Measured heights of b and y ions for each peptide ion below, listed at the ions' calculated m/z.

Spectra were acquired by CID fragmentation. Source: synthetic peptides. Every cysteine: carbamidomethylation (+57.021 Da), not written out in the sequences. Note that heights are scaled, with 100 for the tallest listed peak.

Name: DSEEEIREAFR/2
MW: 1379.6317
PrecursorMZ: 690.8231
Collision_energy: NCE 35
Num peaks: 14
322.19 1 y2
393.22 6 y3
396.23 12 y6++
461.15 7 b4
522.27 5 y4
525.27 17 y8++
590.19 3 b5
633.31 100 y10++
791.45 2 y6
859.38 2 b7
988.42 5 b8
1059.46 3 b9
1178.58 2 y9
1206.53 5 b10

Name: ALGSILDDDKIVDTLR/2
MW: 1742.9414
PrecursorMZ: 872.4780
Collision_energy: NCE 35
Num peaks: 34
288.20 2 y2
329.18 5 b4
389.25 46 y3
442.27 6 b5
480.28 2 y8++
504.28 22 y4
537.79 9 y9++
555.35 3 b6
595.31 4 y10++
603.35 35 y5
651.85 21 y11++
670.38 8 b7
708.39 19 y12++
716.43 34 y6
728.88 2 b14++
751.91 26 y13++
780.42 88 y14++
785.40 10 b8
836.96 16 y15++
844.53 52 y7
900.43 10 b9
959.55 43 y8
1028.53 9 b10
1074.58 55 y9
1141.61 22 b11
1189.61 100 y10
1240.68 16 b12
1302.69 90 y11
1355.71 53 b13
1415.77 13 y12
1456.75 1 b14
1502.81 2 y13
1559.83 7 y14
1569.84 5 b15

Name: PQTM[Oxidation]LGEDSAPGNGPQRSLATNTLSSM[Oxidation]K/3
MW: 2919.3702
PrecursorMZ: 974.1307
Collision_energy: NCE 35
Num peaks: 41
327.17 4 b3
381.18 2 y3
468.21 4 y4
474.20 6 b4
581.30 4 y5
587.29 10 b5
662.85 4 y12++
682.34 4 y6
726.88 4 y13++
773.35 10 b7
775.40 13 y14++
796.39 6 y7
803.91 38 y15++
860.94 6 y16++
876.90 12 b17++
888.38 27 b8
889.45 25 y17++
897.43 15 y8
920.42 25 b18++
937.97 100 y18++
1012.48 4 b20++
1017.01 62 y20++
1046.45 15 b10
1074.52 33 y21++
1081.56 4 y10
1120.02 4 b22++
1139.04 15 y22++
1143.50 2 b11
1167.55 67 y23++
1168.59 40 y11
1170.55 6 b23++
1224.10 27 y24++
1227.09 2 b24++
1270.61 4 b25++
1297.61 17 y25++
1314.56 6 b13
1324.69 2 y12
1348.14 67 y26++
1387.64 4 b27++
1412.17 4 y27++
1606.82 2 y15

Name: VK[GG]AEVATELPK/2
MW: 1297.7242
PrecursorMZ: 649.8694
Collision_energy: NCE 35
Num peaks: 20
244.17 13 y2
342.21 20 b2
357.25 7 y3
413.25 11 b3
443.75 2 y8++
486.29 2 y4
542.29 7 b4
576.82 2 b10++
587.34 10 y5
600.34 55 y10++
641.36 41 b5
658.38 16 y6
712.40 6 b6
757.45 14 y7
813.45 2 b7
886.49 21 y8
942.49 7 b8
957.53 100 y9
1055.57 19 b9
1152.63 10 b10

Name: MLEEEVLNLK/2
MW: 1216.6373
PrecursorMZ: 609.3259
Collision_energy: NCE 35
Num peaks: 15
245.13 21 b2
260.20 7 y2
374.17 48 b3
487.32 38 y4
503.22 10 b4
543.81 6 y9++
586.39 20 y5
632.26 8 b5
715.43 24 y6
731.33 19 b6
844.41 67 b7
958.46 7 b8
973.52 100 y8
1071.54 6 b9
1086.60 10 y9

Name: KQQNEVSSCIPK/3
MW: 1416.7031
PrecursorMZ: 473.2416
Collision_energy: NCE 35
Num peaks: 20
244.17 10 y2
302.66 2 y5++
314.66 23 b5++
346.18 20 y6++
357.25 2 y3
364.19 53 b6++
385.22 3 b3
395.71 9 y7++
407.71 10 b7++
451.22 3 b8++
499.26 2 b4
517.28 6 y4
531.24 2 b9++
587.78 19 b10++
604.31 13 y5
628.30 46 b5
636.31 3 b11++
691.34 100 y6
727.37 9 b6
790.41 9 y7

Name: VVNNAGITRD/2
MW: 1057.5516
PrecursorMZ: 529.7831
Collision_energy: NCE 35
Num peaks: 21
199.14 6 b2
290.15 5 y2
313.19 2 b3
316.67 5 y6++
373.69 2 y7++
391.19 14 y3
427.23 9 b4
430.71 11 y8++
463.26 100 b9++
480.25 41 y9++
498.27 19 b5
504.28 10 y4
555.29 2 b6
561.30 25 y5
632.34 8 y6
668.37 7 b7
746.38 7 y7
769.42 2 b8
860.42 26 y8
925.52 2 b9
959.49 3 y9

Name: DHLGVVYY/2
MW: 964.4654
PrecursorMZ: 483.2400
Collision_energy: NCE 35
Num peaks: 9
182.08 39 y1
253.09 1 b2
345.14 61 y2
392.70 16 b7++
444.21 14 y3
522.27 21 b5
621.34 70 b6
713.39 1 y6
784.40 100 b7

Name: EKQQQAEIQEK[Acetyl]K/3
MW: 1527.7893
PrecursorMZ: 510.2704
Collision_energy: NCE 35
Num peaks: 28
147.11 3 y1
258.14 2 b2
287.66 15 y4++
317.22 10 y2
321.66 2 b5++
344.21 36 y5++
357.18 5 b6++
386.20 1 b3
408.73 11 y6++
421.70 10 b7++
444.25 25 y7++
446.26 42 y3
478.25 18 b8++
542.28 10 b9++
572.30 4 y9++
574.32 100 y4
606.80 7 b10++
636.33 8 y10++
642.32 3 b5
687.40 52 y5
691.85 9 b11++
700.38 1 y11++
713.36 1 b6
816.45 23 y6
842.40 6 b7
887.48 8 y7
955.48 2 b8
1212.59 2 b10

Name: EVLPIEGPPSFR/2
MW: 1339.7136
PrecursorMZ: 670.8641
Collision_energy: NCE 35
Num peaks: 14
229.12 7 b2
342.20 7 b3
500.27 100 y9++
506.27 4 y4
552.34 2 b5
556.81 34 y10++
603.32 15 y5
660.35 22 y6
681.38 3 b6
738.40 5 b7
789.39 18 y7
902.47 2 y8
999.53 47 y9
1112.61 2 y10

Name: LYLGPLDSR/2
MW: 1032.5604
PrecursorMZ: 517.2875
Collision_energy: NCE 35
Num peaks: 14
262.15 9 y2
277.15 52 b2
294.16 5 y5++
377.18 2 y3
379.21 26 y7++
390.24 22 b3
447.26 12 b4
460.75 5 y8++
587.31 28 y5
644.34 64 y6
657.40 2 b6
757.42 100 y7
772.42 8 b7
920.48 2 y8

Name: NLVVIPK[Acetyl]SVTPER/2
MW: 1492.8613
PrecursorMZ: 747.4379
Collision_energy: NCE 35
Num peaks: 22
228.13 3 b2
327.20 21 b3
401.21 13 y3
426.27 26 b4
478.26 5 y8++
502.26 11 y4
534.81 4 y9++
539.36 29 b5
584.34 2 y10++
601.33 2 y5
633.87 10 y11++
688.36 4 y6
806.51 3 b7
858.47 2 y7
893.55 2 b8
955.52 100 y8
992.61 9 b9
1068.60 36 y9
1093.66 17 b10
1167.67 29 y10
1266.74 4 y11
1319.76 1 b12